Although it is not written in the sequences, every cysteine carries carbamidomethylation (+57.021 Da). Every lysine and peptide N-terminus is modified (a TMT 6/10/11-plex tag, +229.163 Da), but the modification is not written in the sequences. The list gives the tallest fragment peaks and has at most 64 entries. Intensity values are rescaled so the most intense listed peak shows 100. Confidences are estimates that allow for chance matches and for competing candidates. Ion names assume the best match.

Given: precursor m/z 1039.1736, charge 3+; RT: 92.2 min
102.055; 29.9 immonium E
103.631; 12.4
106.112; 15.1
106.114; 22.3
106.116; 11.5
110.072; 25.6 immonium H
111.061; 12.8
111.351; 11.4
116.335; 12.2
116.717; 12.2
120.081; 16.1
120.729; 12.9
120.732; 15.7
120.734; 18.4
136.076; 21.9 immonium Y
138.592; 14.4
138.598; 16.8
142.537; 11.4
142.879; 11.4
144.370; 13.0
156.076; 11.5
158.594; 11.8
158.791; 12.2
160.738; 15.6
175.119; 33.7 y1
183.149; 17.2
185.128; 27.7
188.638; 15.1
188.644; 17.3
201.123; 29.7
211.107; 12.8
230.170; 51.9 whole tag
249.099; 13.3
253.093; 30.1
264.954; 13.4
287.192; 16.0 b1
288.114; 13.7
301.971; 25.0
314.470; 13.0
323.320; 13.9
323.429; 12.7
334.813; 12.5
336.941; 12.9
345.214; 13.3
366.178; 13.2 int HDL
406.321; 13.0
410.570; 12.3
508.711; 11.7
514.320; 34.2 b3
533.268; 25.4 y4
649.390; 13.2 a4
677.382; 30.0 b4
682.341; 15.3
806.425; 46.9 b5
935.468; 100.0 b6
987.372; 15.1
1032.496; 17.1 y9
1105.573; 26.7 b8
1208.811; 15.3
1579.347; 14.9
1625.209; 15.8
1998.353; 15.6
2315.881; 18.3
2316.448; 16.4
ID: GLNYEEVALADNIAEHDLAAEDEQTR
Match probability: 90%
Also possible: none close
Modifications: only the fixed ones | Share of listed intensity explained: 39% | Cleavages seen: 9 of 25 | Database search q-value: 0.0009 | Order not shown by the fragments: L2-N3, V7-A8, L9-D17, L18-D22, E23-T25

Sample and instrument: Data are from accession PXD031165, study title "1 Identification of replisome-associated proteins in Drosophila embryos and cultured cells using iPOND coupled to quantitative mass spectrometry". Biological source: Drosophila melanogaster. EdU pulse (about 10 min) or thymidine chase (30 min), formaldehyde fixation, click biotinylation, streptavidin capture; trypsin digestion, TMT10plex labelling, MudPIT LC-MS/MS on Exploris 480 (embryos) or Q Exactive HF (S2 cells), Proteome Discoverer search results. Recorded for this sample: material: whole embryos; time: 3-5 h after egg laying (post-MZT); extract: iPOND streptavidin pull-down of EdU-labelled nascent chromatin; multiplexed conditions: EdU pulse and thymidine chase replicates. The proteins had been digested by trypsin. Fragmentation technique: HCD.